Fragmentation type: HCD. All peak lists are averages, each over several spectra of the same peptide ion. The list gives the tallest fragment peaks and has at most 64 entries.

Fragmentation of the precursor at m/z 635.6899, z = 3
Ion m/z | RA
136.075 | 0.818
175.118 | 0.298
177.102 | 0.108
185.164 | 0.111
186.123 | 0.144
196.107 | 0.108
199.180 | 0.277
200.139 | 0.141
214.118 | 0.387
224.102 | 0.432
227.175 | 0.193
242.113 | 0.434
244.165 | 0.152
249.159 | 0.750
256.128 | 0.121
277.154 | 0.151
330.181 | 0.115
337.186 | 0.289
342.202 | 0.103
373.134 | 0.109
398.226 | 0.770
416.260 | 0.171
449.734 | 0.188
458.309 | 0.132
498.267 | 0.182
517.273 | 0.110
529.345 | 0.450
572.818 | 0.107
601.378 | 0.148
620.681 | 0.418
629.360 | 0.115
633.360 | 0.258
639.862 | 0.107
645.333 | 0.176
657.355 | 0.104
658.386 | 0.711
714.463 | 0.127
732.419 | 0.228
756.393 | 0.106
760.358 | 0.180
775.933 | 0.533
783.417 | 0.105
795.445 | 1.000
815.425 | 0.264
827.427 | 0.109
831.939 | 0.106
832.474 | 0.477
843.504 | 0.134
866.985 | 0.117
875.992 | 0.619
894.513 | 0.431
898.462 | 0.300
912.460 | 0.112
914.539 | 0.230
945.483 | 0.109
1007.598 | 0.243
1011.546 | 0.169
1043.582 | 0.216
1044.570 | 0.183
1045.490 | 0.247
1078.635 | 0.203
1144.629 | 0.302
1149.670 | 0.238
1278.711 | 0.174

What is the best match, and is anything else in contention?
PSLSK[GG]EAALVHEALVAR (near certain, 99%)

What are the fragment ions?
[(175.118, "y1+"), (398.226, "y7++"), (449.734, "b8++"), (458.309, "y4+"), (529.345, "y5+"), (639.862, "y12++"), (658.386, "y6+"), (756.393, "b6+"), (795.445, "y7+"), (827.427, "b7+"), (894.513, "y8+"), (898.462, "b8+"), (1007.598, "y9+"), (1011.546, "b9+"), (1078.635, "y10+"), (1149.670, "y11+"), (1278.711, "y12+")]

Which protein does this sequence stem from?
GTP cyclohydrolase 1 (folE, P0A6T5), residues 2 to 18.

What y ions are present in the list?
y1, y4, y5, y6, y7, y8, y9, y10, y11 and y12.

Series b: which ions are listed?
b6, b7, b8 and b9.